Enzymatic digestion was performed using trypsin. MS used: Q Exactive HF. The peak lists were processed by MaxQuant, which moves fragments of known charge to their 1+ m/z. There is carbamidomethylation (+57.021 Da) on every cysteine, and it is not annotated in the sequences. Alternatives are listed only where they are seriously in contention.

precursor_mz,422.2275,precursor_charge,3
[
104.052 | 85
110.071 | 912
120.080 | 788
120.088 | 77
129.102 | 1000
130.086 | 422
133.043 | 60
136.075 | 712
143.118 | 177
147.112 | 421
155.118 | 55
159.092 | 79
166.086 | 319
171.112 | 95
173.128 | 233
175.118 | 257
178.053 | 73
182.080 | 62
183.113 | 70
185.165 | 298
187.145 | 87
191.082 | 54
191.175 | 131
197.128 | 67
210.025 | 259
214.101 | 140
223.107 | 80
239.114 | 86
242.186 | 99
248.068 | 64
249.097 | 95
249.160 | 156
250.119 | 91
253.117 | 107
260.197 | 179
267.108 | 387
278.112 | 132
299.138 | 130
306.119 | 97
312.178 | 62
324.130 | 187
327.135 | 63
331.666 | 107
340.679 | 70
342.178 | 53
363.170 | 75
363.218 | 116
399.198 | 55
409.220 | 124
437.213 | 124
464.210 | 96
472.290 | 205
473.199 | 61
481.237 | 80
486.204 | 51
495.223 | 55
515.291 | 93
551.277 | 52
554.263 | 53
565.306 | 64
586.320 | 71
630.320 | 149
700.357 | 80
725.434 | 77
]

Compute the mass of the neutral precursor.
Take the m/z, subtract 1.00728, multiply what remains by 3, and you get 1263.661 Da.

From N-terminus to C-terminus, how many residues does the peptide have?
10 residues long.

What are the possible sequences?
HEGLKNYYLK, 99%

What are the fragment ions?
y1 147.112; y2 260.197; y4 586.320; y5 700.357; b2 267.108; b3 324.130; b4 437.213; b5 565.306; y1-H2O 129.102; y1-NH3 130.086; y2-H2O 242.186; y5-NH3²⁺ 342.178; b2-H2O 249.097; b3-H2O 306.119; b6-NH3²⁺ 331.666; b9-NH3²⁺ 551.277; a2 239.114; a4 409.220; int. NYYL 554.263; immonium H 110.071; immonium Y 136.075

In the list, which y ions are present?
y1, y2, y4 and y5.

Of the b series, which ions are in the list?
b2, b3, b4 and b5.

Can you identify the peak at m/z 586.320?
The ion y4 gives the peak at m/z 586.320; it corresponds to the last 4 residues (YYLK), charge 1+.